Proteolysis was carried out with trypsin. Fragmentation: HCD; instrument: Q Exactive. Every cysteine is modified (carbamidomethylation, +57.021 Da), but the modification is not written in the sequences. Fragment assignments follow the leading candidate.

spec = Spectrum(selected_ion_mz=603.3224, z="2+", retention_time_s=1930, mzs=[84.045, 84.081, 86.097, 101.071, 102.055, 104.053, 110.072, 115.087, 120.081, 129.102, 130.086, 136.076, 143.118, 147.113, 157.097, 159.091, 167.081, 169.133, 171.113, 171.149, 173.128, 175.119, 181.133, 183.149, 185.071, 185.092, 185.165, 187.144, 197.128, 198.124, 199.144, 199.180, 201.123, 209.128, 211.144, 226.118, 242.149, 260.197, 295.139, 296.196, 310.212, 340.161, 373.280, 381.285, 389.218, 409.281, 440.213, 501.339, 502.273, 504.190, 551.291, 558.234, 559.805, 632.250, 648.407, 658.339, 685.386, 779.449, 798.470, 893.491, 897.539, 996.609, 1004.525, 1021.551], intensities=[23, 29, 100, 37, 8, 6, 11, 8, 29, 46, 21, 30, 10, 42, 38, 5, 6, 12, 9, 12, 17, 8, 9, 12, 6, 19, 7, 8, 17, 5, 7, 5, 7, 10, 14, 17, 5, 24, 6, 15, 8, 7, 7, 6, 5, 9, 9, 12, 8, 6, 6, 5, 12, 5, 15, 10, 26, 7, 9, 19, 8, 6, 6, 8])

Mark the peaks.
147.113 is y1 +K, 260.197 is y2 +L, 373.280 is y3 +L, 501.339 is y5 +GA, 648.407 is y6 +F, 779.449 is y7 +M, 893.491 is y8 +N, 1021.551 is y9 +Q, 559.805 is y10++ +P, 185.092 is b2 +SP, 558.234 is b5 +QNM, 129.102 is y1-H2O, 130.086 is y1-NH3, 1004.525 is y9-NH3, 551.291 is y10-NH3++, 167.081 is b2-H2O, 295.139 is b3-H2O, 157.097 is a2, 198.124 is internal PQ-CO, 226.118 is internal PQ, 242.149 is internal GAL, 340.161 is internal PQN, 389.218 is internal FGAL, 84.045 is imm(Q-NH3), 84.081 is imm(K-NH3), 86.097 is imm(L/I), 101.071 is imm(Q), 104.053 is imm(M), 120.081 is imm(F)

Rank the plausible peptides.
SPQNMFGALLK
Confidence: firm

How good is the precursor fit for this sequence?
We calculate m/z 603.3210, so the error is +2.3 ppm.

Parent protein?
Fe only hydrogenase 1 (Cst_c09440, L7VMG5, Thermoclostridium stercorarium), residues 324 to 334.